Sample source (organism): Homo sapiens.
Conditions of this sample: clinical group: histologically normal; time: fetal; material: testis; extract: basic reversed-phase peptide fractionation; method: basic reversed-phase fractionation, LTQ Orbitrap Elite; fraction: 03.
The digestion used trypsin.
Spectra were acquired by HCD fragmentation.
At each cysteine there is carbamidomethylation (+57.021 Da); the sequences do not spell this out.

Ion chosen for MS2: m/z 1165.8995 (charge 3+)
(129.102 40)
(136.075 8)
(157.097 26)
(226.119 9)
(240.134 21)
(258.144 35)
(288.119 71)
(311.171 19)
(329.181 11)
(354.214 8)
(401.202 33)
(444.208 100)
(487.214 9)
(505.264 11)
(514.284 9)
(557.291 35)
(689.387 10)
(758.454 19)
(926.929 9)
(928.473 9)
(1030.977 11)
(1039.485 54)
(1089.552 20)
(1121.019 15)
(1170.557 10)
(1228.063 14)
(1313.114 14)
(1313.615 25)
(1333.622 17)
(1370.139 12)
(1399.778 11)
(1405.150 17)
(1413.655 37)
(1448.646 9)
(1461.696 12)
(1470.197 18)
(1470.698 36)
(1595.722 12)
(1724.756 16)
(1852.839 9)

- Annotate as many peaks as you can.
  - 758.454: y6
- 1089.552: y9 +SED
- 1333.622: y11 +ED
- 1448.646: y12 +D
- 1595.722: y13 +F
- 1724.756: y14 +E
- 1852.839: y15 +K
- 926.929: y15^2
- 1039.485: y17^2 +PQ
- 1121.019: y18^2 +Y
- 1170.557: y19^2 +V
- 1228.063: y20^2 +D
- 1313.114: y22^2 +GI
- 1370.139: y23^2 +N
- 1413.655: y24^2 +S
- 1470.197: y25^2 +L
- 157.097: b1 +(carb)-I
- 258.144: b2 +T
- 329.181: b3 +A
- 444.208: b4 +D
- 557.291: b5 +L
- 928.473: b9
- 1030.977: y17-NH3^2
- 1405.150: y24-NH3^2
- 1461.696: y25-NH3^2
- 240.134: b2-H2O
- 311.171: b3-H2O
- 129.102: a1
- 226.119: PQ internal
- 288.119: TAD internal
- 354.214: PQK internal
- 401.202: TADL internal
- 136.075: Imm-Y
- 1313.615: y22^2+i
- 1470.698: y25^2+i

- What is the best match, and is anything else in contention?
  {"(carb)-ITADLLSNGIDVYPQKEFDEDSEDRLVNEK": 0.99}

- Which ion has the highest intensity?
  m/z 444.208 is due to b4, that is, the first 4 residues (ITAD), charge 1+.

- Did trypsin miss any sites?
  2 missed: after K16 and R25.

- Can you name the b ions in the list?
  b1, b2, b3, b4, b5 and b9.